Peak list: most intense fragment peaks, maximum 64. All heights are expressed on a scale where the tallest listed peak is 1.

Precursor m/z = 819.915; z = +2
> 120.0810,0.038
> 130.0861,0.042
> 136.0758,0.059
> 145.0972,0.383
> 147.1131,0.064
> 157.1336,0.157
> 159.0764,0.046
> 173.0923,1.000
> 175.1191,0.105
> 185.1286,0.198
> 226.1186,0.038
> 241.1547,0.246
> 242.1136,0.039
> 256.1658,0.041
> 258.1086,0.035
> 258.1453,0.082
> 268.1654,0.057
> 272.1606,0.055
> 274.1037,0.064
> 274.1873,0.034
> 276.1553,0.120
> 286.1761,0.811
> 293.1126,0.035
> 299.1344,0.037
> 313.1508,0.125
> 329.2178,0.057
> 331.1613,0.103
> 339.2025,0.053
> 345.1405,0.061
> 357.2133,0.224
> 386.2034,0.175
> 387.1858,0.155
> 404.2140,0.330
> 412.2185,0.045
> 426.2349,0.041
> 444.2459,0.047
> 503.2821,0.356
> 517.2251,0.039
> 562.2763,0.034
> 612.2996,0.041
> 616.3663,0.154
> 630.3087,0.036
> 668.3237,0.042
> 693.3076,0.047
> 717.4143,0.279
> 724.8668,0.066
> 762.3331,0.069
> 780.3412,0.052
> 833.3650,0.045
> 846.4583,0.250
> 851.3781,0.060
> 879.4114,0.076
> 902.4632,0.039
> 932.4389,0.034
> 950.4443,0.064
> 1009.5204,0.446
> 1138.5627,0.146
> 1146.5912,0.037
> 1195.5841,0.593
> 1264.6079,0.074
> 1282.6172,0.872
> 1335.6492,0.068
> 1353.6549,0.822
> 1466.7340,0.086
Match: TAIASGEYETLVQEK
P(correct): 99%
Modifications: none | Theoretical neutral mass: 1637.8148 Da | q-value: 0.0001 | Protein: Slr1557 protein (slr1557, P74588) | Taxon: Synechocystis sp. | Precursor neutral mass: 1637.815 Da
Peak identities:
> 120.0810,0.038 [?]
> 130.0861,0.042 [y1-NH3]
> 136.0758,0.059 [imm Y]
> 145.0972,0.383 [a2]
> 147.1131,0.064 [y1]
> 157.1336,0.157 [AI-CO internal]
> 159.0764,0.046 [AS internal]
> 173.0923,1.000 [b2]
> 175.1191,0.105 [?]
> 185.1286,0.198 [AI internal]
> 226.1186,0.038 [?]
> 241.1547,0.246 [?]
> 242.1136,0.039 [?]
> 256.1658,0.041 [AIA internal]
> 258.1086,0.035 [QE internal]
> 258.1453,0.082 [y2-H2O]
> 268.1654,0.057 [b3-H2O]
> 272.1606,0.055 [IAS internal]
> 274.1037,0.064 [SGE internal]
> 274.1873,0.034 [?]
> 276.1553,0.120 [y2]
> 286.1761,0.811 [b3]
> 293.1126,0.035 [EY internal]
> 299.1344,0.037 [?]
> 313.1508,0.125 [?]
> 329.2178,0.057 [a4]
> 331.1613,0.103 [?]
> 339.2025,0.053 [b4-H2O]
> 345.1405,0.061 [ASGE internal]
> 357.2133,0.224 [b4]
> 386.2034,0.175 [y3-H2O]
> 387.1858,0.155 [y3-NH3]
> 404.2140,0.330 [y3]
> 412.2185,0.045 [?]
> 426.2349,0.041 [b5-H2O]
> 444.2459,0.047 [b5]
> 503.2821,0.356 [y4]
> 517.2251,0.039 [?]
> 562.2763,0.034 [?]
> 612.2996,0.041 [b7-H2O]
> 616.3663,0.154 [y5]
> 630.3087,0.036 [b7]
> 668.3237,0.042 [y12-H2O(2+)]
> 693.3076,0.047 [?]
> 717.4143,0.279 [y6]
> 724.8668,0.066 [y13-H2O(2+)]
> 762.3331,0.069 [?]
> 780.3412,0.052 [?]
> 833.3650,0.045 [?]
> 846.4583,0.250 [y7]
> 851.3781,0.060 [?]
> 879.4114,0.076 [?]
> 902.4632,0.039 [?]
> 932.4389,0.034 [?]
> 950.4443,0.064 [?]
> 1009.5204,0.446 [y8]
> 1138.5627,0.146 [y9]
> 1146.5912,0.037 [?]
> 1195.5841,0.593 [y10]
> 1264.6079,0.074 [y11-H2O]
> 1282.6172,0.872 [y11]
> 1335.6492,0.068 [y12-H2O]
> 1353.6549,0.822 [y12]
> 1466.7340,0.086 [y13]

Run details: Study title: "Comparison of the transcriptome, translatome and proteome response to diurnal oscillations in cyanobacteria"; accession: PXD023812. Sampled organism(s): Synechocystis sp. PCC 6803 substr. GT-I. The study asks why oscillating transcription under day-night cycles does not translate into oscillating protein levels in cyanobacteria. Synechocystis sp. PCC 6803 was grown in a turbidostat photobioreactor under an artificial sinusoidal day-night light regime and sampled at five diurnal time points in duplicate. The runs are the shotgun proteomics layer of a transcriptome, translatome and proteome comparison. Experimental condition: strain: PCC 6803 substrain GT-I; material: cells; medium: BG-11; setting: turbidostat photobioreactor, artificial day-night light regime, 7% CO2. Enzyme: trypsin. Instrument: Q Exactive HF, HCD.